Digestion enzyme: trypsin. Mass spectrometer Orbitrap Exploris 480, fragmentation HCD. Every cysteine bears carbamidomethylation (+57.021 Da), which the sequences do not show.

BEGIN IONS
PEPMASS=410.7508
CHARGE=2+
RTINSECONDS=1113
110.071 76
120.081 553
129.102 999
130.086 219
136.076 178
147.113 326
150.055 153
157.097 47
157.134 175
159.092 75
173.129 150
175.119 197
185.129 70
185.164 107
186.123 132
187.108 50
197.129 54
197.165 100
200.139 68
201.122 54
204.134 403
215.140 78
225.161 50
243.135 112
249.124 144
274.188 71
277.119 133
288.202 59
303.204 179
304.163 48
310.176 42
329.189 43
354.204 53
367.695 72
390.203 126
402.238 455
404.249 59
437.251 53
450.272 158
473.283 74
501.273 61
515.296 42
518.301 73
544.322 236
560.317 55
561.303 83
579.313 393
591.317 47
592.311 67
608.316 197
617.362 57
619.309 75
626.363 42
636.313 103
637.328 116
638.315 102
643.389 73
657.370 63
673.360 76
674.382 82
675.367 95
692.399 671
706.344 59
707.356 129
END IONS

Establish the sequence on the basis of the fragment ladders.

The precursor, m/z 410.7508 with charge state 2+, has neutral mass 819.487 Da.

In the y series, reading runs from the C-terminus and begins at water plus a proton (19.018):
y1 147.113: +128.095 = K
y2 204.134: +57.021 = G
y3 303.204: +99.070 = V
y4 450.272: +147.068 = F
y5 579.313: +129.041 = E
y6 692.399: +113.086 = L/I
Step from the final y ion to the whole peptide (MH+): 128.10 = K

The b-ion series, read from the N-terminus, with a start of 1.007 (one proton):
b? 518.301: +517.294 = an unread stretch
b? 617.362: +99.061 = V
b? 674.382: +57.020 = G
MH+ less water exceeds the last b ion by 128.10, corresponding to K

Matched peptide: KLEFVGK. Calculated mass: 819.485 Da. Telling L from I takes more than these masses.

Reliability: firm, 99%
Ion assignments: 120.08: immonium F, 129.10: y1-H2O, 130.09: y1-NH3, 147.11: y1, 157.10: int(VG), 186.12: y2-H2O, 187.11: y2-NH3, 204.13: y2, 215.14: int(LE-CO), 225.16: b2-NH3, 243.14: int(LE), 249.12: int(EF-CO), 277.12: int(EF), 303.20: y3, 304.16: int(FVG), 354.20: b3-NH3, 390.20: int(LEF), 402.24: precursor-NH3^2+, 450.27: y4, 501.27: b4-NH3, 518.30: b4, 561.30: y5-H2O, 579.31: y5, 617.36: b5, 674.38: b6, 675.37: y6-NH3, 692.40: y6